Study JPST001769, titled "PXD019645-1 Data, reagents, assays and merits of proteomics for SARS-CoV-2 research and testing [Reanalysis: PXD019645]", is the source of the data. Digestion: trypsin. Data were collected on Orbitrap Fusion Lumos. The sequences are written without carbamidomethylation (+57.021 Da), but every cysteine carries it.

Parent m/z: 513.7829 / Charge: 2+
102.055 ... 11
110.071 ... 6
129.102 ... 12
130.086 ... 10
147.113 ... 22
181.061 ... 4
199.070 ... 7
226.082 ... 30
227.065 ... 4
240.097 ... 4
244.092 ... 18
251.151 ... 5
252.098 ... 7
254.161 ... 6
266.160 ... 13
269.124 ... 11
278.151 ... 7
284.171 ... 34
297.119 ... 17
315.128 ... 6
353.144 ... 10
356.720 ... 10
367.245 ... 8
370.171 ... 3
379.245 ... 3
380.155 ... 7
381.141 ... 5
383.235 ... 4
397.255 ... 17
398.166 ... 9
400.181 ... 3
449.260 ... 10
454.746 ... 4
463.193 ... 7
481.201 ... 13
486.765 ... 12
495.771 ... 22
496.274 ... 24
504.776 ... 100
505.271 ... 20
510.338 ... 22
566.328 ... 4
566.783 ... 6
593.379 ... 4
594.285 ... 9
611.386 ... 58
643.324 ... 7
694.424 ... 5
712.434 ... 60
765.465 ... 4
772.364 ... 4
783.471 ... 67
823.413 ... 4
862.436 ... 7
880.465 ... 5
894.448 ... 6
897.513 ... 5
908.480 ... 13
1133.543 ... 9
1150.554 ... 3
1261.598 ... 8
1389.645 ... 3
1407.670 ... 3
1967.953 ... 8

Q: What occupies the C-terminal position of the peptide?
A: Lysine, symbol K.

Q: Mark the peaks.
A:
- 102.055: a1
- 110.071: Imm-H
- 129.102: y1-18
- 130.086: y1-17
- 147.113: y1
- 226.082: b2-18
- 227.065: b2-17
- 244.092: b2
- 251.151: int LH
- 266.160: y2-18
- 284.171: y2
- 297.119: b3-18
- 315.128: b3
- 356.720: y6(2+)
- 379.245: y3-18
- 383.235: y7-18(2+)
- 397.255: y3
- 398.166: b4-18
- 449.260: y8(2+)
- 504.776: prec-18(2+)
- 505.271: prec-17(2+)
- 510.338: y4
- 593.379: y5-18
- 611.386: y5
- 694.424: y6-18
- 712.434: y6
- 765.465: y7-18
- 783.471: y7
- 862.436: b8-18
- 897.513: y8

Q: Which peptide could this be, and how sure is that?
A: ENATTLLHK
Match confidence: 99%

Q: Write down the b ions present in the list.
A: b2 and b3.